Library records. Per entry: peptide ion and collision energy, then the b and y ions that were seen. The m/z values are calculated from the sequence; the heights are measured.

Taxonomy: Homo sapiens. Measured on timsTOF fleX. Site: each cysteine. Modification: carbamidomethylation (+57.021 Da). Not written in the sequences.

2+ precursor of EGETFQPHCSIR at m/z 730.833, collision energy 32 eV
535.2657(64) = y4
564.2300(64) = b5
672.3246(64) = y5
692.2886(88) = b6
769.3774(100) = y6
897.4360(47) = y7
926.4003(42) = b8
1044.5044(69) = y8
1145.5520(49) = y9

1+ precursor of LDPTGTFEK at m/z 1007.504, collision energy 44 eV
423.2238(62) = y3
581.2930(27) = y5
682.3406(74) = y6
732.3563(56) = b7
779.3934(100) = y7
861.3989(56) = b8
894.4203(36) = y8

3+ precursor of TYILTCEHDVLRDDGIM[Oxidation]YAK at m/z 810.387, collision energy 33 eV
218.1499(65) = y2
265.1183(83) = b2
648.8345(58) = y11²⁺
774.8774(22) = y13²⁺
969.9379(41) = y16²⁺
1018.4662(51) = b8
1024.9745(100) = b17²⁺
1026.4799(72) = y17²⁺
1083.0220(51) = y18²⁺
1084.5092(23) = y9
1106.5061(54) = b18²⁺

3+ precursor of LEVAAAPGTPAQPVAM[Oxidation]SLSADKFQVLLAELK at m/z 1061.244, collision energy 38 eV
342.2024(73) = b3
413.2395(79) = b4
484.2766(82) = b5
555.3137(76) = b6
652.3665(85) = b7
709.3879(67) = b8
810.4356(73) = b9
1061.5460(69) = b22²⁺
1186.6483(45) = y22²⁺
1305.1858(61) = b26²⁺
1314.2094(100) = y25²⁺
1349.7279(76) = y26²⁺

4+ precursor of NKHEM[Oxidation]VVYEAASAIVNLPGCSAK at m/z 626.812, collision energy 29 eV
378.1789(40) = b6²⁺
427.7131(65) = b7²⁺
522.2341(31) = y5
573.7661(75) = b9²⁺
608.8214(53) = y12²⁺
609.2846(65) = b10²⁺
619.2868(100) = y6
644.8032(49) = b11²⁺
656.2820(30) = b5
688.3192(47) = b12²⁺
723.8377(56) = b13²⁺
732.3709(30) = y7
755.3505(53) = b6
780.3798(52) = b14²⁺
829.9140(39) = b15²⁺
846.4138(80) = y8
854.4189(40) = b7
886.9354(7) = b16²⁺
943.4775(24) = b17²⁺
945.4822(21) = y9
1017.4822(21) = b8
1058.5663(31) = y10
1146.5248(8) = b9

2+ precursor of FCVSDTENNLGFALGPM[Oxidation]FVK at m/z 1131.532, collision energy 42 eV
308.1064(65) = b2
637.3378(100) = y5
694.3593(61) = y6
807.4433(51) = y7
839.3240(32) = b7
878.4804(29) = y8
1067.4098(17) = b9
1082.5703(33) = y10
1180.4939(48) = b10
1309.6973(27) = y12

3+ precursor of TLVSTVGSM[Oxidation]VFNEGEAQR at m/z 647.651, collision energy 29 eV
314.2074(34) = b3
374.2146(32) = y3
402.1858(58) = y7²⁺
475.7200(63) = y8²⁺
502.2871(43) = b5
560.2787(63) = y5
642.2879(46) = y11²⁺
670.7986(46) = y12²⁺
689.3213(100) = y6
720.3328(47) = y13²⁺
745.4091(39) = b8
770.8566(25) = y14²⁺
803.3642(50) = y7
814.3727(52) = y15²⁺
863.9069(80) = y16²⁺
892.4445(17) = b9
950.4326(45) = y8
991.5129(43) = b10
1049.5011(40) = y9
1252.6241(37) = b12
1340.5900(23) = y12